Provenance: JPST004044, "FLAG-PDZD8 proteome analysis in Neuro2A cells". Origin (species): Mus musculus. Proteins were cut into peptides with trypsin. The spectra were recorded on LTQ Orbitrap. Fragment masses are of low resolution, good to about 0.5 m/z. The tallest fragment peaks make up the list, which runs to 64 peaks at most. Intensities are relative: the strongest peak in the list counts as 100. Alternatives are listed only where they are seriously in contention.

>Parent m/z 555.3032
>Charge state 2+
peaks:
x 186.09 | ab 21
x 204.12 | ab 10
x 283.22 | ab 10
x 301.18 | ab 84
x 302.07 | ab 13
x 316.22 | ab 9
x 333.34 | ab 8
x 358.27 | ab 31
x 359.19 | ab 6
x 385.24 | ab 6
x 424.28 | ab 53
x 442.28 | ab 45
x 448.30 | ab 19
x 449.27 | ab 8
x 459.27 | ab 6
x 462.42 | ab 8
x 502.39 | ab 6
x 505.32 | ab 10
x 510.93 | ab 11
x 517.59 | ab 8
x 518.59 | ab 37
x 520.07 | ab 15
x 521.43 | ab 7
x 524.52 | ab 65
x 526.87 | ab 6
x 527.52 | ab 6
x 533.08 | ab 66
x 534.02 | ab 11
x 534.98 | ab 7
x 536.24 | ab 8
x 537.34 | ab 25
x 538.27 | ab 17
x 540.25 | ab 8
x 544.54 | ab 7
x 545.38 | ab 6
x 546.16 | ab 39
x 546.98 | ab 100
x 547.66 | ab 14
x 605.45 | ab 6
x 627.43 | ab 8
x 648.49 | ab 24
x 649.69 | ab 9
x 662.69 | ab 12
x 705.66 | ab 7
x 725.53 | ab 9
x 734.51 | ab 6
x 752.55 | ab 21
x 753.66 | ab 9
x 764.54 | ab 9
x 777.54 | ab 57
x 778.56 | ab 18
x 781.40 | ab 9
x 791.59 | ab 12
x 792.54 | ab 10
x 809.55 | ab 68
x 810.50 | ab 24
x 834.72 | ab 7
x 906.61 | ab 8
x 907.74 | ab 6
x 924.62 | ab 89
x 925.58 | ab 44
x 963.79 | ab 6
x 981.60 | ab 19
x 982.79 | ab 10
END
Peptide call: (cam)-KFESLFPGK
Confidence: 55%
Other possibilities: K(cam)FESLFPGK (35%)
From protein: Protein flightless-1 homolog (Flii, Q9JJ28)
Location: 1009-1017
Organism: Mus musculus
Precursor neutral mass: 1108.592 Da
Identified fragments (first sequence): 204.12 y2; 283.22 y3-H2O; 301.18 y3; 316.22 b2-NH3; 333.34 b2; 448.30 y4; 449.27 y4 M+1; 462.42 b3; 521.43 a4; 544.54 y5-NH3; 546.16 parent-H2O++; 648.49 y6; 649.69 y6 M+1; 777.54 y7; 778.56 y7 M+1; 791.59 b6-H2O; 809.55 b6; 810.50 b6 M+1; 924.62 y8; 925.58 y8 M+1; 963.79 b8